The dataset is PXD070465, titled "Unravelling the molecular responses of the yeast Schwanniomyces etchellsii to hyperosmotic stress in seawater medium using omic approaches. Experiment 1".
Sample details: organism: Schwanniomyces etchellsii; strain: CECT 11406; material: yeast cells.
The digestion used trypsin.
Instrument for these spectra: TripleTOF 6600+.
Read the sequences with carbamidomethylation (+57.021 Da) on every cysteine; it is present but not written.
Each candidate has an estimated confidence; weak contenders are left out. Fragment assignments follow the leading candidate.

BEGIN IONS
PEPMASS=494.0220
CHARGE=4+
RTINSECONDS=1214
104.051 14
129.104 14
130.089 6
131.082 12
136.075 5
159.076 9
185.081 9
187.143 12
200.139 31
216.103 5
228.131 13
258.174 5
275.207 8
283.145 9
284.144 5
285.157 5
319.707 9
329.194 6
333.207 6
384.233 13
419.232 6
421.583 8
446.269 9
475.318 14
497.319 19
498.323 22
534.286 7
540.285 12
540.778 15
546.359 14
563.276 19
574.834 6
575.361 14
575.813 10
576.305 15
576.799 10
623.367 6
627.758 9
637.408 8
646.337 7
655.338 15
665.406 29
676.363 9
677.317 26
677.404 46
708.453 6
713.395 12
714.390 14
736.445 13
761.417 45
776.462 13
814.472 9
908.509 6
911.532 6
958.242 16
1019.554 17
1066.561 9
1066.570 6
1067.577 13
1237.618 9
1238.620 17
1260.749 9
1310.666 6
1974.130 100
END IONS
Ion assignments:
* 104.051 = Imm-M
* 200.139 = a2
* 228.131 = b2
* 275.207 = y2
* 333.207 = b6 2+
* 384.233 = b3
* 475.318 = y4
* 497.319 = b4
* 540.285 = y10 2+
* 546.359 = y5
* 637.408 = a6
* 665.406 = b6
* 677.404 = y6
* 708.453 = a7
* 736.445 = b7
* 776.462 = y7
* 1066.561 = b11
* 1237.618 = y12
Putative peptide: LNRLPAASAGDMVMATVKK
Posterior probability: 99%
Mods: none | Molecular formula: C84H149N25O25S2 | Intensity explained: 31% | Backbone bonds with an ion: 12 of 18 | Measured neutral mass: 1972.059 Da